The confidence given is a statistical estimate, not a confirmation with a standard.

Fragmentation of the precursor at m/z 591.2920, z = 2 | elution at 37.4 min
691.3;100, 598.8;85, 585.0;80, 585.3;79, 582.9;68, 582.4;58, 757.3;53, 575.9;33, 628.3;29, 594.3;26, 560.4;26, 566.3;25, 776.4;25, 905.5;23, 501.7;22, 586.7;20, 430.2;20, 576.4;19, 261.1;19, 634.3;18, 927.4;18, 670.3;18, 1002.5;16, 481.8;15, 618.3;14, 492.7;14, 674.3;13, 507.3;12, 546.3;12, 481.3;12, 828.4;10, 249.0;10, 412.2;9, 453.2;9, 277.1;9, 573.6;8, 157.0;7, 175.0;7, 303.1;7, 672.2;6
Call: IYEGTSEVQR, 98%
Modifications: none
Chemical formula: C50H80N14O19
Calculated mass: 1180.5724 Da
Matched intensity: 17%
Bonds covered: 5 of 9
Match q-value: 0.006
Measured neutral mass: 1180.569 Da
Matched peaks: 157.0 = y1-18; 175.0 = y1; 249.0 = a2; 277.1 = b2; 303.1 = y2; 453.2 = y8^2; 546.3 = b5-18; 582.4 = precursor-18^2; 618.3 = y5; 776.4 = y7; 905.5 = y8

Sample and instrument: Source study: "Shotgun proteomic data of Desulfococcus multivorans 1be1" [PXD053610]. Derived from Desulfococcus multivorans DSM 2059. Sample conditions: strain: 1be1 (DSM 2059); material: cells; extract: whole-cell lysate, tryptic digest (soluble proteins, shotgun). Digestion: trypsin. MS used: Bruker Daltonics amaZon series. Low-resolution MS/MS; allow 0.5 m/z on fragment masses.